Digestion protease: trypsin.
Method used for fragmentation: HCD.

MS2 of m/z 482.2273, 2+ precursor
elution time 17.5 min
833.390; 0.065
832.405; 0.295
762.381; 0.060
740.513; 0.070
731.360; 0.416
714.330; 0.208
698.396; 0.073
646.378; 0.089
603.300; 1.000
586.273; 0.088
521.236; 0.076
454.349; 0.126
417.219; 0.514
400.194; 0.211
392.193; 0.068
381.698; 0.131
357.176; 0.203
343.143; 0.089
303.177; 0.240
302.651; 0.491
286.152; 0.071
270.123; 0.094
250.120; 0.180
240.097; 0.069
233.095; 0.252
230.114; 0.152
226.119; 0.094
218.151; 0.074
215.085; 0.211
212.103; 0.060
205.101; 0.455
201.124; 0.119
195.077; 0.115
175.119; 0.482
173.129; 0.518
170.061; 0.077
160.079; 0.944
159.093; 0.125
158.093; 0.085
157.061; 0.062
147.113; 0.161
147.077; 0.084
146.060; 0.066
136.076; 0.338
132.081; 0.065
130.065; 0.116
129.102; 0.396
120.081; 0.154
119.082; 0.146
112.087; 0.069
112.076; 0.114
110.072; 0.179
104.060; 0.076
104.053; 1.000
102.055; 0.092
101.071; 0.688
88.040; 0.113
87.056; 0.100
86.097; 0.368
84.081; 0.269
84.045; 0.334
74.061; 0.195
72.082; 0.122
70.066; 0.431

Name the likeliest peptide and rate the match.
MTQWNGAR
Assignment confidence: very high

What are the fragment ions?
m/z 104.053: imm M
m/z 603.300: y5
m/z 101.071: imm Q
m/z 417.219: y4
m/z 175.119: y1
m/z 205.101: a2
m/z 731.360: y6
m/z 84.045: imm Q-NH3
m/z 832.405: y7
m/z 233.095: b2
m/z 303.177: y3
m/z 215.085: b2-H2O
m/z 400.194: y4-NH3
m/z 714.330: y6-NH3
m/z 74.061: imm T
m/z 159.093: imm W
m/z 87.056: imm N
m/z 343.143: b3-H2O
m/z 586.273: y5-NH3
m/z 158.093: y1-NH3
m/z 286.152: y3-NH3
m/z 112.087: imm R-NH3

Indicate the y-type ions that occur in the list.
y1, y3, y4, y5, y6 and y7.